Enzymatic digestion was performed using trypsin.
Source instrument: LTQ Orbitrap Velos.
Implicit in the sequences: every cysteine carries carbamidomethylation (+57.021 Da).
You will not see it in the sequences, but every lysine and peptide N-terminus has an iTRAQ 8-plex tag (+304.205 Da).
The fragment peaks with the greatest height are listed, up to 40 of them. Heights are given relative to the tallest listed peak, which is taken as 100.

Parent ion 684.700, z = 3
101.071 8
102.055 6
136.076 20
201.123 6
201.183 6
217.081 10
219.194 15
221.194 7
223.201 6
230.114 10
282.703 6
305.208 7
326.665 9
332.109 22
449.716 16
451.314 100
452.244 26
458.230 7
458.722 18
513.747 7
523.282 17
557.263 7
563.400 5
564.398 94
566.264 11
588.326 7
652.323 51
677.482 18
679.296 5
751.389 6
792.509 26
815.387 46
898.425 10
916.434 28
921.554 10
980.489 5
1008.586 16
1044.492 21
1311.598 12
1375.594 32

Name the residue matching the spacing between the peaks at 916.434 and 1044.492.
Spacing 128.058 -> glutamine (Q), residue mass 128.059.

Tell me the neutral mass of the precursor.
Neutral mass: 2051.078 Da; formula: (m/z − 1.00728) × 3.

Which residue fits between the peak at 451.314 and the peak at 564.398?
The residue matching the gap of 113.084 is leucine or isoleucine (L/I), residue mass 113.084.

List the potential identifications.
M(+15.99)AEYTQSEDIIK (confidence 99%)

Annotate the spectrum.
imm. Q at 101.071, imm. E at 102.055, imm. Y at 136.076, internal SE at 217.081, internal TQ at 230.114, y2++ at 282.703, internal SED at 332.109, y1 at 451.314, b1 at 452.244, b2 at 523.282, y2 at 564.398, b3-CH4SO at 588.326, b3 at 652.323, y3 at 677.482, b4-CH4SO at 751.389, y4 at 792.509, b4 at 815.387, b5-H2O at 898.425, b5 at 916.434, y5 at 921.554, b6-CH4SO at 980.489, y6 at 1008.586, b6 at 1044.492, b9-CH4SO at 1311.598, b9 at 1375.594

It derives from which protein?
Transketolase (PTTT1_LOCUS46362, A0A8J9SVE5), residues 211 to 222.

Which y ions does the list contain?
y1, y2, y3, y4, y5 and y6.

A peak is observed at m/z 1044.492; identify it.
For m/z 1044.492, the assignment is b6: the first 6 residues (MAEYTQ), charge 1+.

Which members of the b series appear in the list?
b1, b2, b3, b4, b5, b6 and b9.